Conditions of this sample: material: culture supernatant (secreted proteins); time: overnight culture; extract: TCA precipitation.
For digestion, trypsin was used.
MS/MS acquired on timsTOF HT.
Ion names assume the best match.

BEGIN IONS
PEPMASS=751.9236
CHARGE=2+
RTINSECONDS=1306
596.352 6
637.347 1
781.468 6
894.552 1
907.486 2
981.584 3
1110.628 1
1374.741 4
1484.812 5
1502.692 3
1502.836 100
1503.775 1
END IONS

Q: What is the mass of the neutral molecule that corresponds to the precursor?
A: 1501.833 Da. Working: subtract the proton mass 1.00728 from the m/z, then multiply by 2.

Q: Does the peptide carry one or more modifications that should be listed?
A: None.

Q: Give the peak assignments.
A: 596.352 (y5), 781.468 (y7 +GK), 894.552 (y8 +I), 981.584 (y9 +S), 1110.628 (y10 +E), 637.347 (y11(2+) +Y), 1374.741 (y12 +T), 907.486 (b8), 1502.836 (precursor)

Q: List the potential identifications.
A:
- KTYESIGKPLPNR (confident, 99%)

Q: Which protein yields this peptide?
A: Dihydrofolate reductase (D1631_05045, A0A3M7TCQ6), residues 45 to 57; it is shared, with other genes numbering 1.

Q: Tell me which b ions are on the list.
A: b8.